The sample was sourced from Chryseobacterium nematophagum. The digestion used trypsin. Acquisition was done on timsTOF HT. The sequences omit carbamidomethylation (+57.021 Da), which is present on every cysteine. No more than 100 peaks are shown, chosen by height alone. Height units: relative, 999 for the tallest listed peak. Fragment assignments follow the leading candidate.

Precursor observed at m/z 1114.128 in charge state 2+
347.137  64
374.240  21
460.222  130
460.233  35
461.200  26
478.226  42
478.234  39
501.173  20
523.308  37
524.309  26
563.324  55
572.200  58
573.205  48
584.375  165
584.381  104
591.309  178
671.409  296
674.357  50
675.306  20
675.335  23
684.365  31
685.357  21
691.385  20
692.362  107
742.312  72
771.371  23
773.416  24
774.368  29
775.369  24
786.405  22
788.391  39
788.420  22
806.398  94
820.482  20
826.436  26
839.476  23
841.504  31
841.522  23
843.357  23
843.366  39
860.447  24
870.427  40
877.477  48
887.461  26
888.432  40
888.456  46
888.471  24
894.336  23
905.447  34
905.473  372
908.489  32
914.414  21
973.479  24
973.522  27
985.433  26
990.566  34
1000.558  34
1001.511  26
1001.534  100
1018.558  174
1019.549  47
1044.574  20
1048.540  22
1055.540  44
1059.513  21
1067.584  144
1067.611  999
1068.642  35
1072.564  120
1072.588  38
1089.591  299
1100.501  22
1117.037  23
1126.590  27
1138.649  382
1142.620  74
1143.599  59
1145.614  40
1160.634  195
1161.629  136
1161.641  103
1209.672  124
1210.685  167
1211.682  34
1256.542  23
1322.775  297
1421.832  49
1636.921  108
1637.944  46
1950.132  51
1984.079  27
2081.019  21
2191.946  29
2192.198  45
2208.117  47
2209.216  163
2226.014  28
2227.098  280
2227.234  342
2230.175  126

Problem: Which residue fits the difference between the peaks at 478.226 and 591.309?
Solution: gap=113.083; residue=leucine or isoleucine (L/I); residue mass=113.084

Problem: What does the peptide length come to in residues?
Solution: A total of 21 residues.

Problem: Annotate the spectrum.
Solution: 374.240 = y3+ +QVK | 584.375 = y5+ +PL | 671.409 = y6+ +S | 841.522 = y8+ +GI | 1067.611 = y10+ +PE | 1138.649 = y11+ +A | 1209.672 = y12+ +A | 1322.775 = y13+ +L | 1421.832 = y14+ +V | 1636.921 = y16+ +TN | 1950.132 = y19+ +SLI | 478.226 = b4+ | 591.309 = b5+ +I | 692.362 = b6+ +T | 806.398 = b7+ +N | 905.473 = b8+ +V | 1018.558 = b9+ +L | 1089.591 = b10+ +A | 1160.634 = b11+ +A | 347.137 = b3-H2O+ | 460.222 = b4-H2O+ | 461.200 = b4-NH3+ | 674.357 = b6-H2O+ | 675.335 = b6-NH3+ | 788.391 = b7-H2O+ | 887.461 = b8-H2O+ | 888.456 = b8-NH3+ | 1000.558 = b9-H2O+ | 1001.534 = b9-NH3+ | 1072.564 = b10-NH3+ | 1142.620 = b11-H2O+ | 1143.599 = b11-NH3+ | 877.477 = a8+ | 990.566 = a9+ | 2227.234 = p+ | 888.471 = b8-H2O+ M+1 | 1161.629 = b11+ M+1 | 1161.641 = b11+ M+1 | 1210.685 = y12+ M+1 | 1211.682 = y12+ M+2

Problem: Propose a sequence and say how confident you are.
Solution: NYSLITNVLAAPEGISPLQVK
Confidence: 99%

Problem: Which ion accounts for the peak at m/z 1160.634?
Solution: The identity of the m/z 1160.634 peak is b11+: the first 11 residues (NYSLITNVLAA), charge 1+.